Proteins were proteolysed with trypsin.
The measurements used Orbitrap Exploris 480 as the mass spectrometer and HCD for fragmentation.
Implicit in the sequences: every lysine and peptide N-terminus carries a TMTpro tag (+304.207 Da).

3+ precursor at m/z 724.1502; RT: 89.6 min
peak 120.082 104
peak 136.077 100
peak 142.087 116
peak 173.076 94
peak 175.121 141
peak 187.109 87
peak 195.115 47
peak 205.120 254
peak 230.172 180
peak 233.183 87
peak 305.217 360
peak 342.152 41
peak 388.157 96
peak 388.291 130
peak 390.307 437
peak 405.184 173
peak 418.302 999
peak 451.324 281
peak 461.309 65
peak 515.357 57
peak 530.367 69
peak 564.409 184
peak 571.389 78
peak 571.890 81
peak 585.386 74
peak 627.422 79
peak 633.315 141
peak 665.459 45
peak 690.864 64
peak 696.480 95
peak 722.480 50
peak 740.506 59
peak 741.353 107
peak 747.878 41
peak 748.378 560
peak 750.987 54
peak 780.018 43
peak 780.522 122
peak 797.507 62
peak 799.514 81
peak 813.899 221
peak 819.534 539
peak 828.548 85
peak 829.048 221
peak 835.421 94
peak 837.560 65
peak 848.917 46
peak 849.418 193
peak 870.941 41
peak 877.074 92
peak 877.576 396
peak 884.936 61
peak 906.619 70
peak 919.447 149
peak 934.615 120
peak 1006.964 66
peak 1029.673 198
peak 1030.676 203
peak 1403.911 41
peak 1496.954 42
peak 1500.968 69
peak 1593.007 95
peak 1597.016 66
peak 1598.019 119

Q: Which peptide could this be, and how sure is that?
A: LPPPKPLPGTLK
ID confidence: 0.99

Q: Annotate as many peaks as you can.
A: 451.324 y1; 564.409 y2; 665.459 y3; 722.480 y4; 819.534 y5; 1029.673 y7; 780.018 y9++; 828.548 y10++; 877.074 y11++; 418.302 b1; 515.357 b2; 571.389 b5++; 390.307 a1; 627.422 int PPK; 740.506 int PKPL; 837.560 int PPKPL; 934.615 int PPPKPL; 305.217 whole tag; 571.890 b5++ isotope; 1030.676 y7 isotope

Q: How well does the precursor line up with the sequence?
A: Theoretical m/z 724.1430; mass error +10.0 ppm.

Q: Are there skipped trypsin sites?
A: Zero.

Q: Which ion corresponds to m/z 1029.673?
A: At m/z 1029.673: y7, corresponding to the last 7 residues (PLPGTLK), charge 1+.

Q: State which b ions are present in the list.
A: b1, b2 and b5.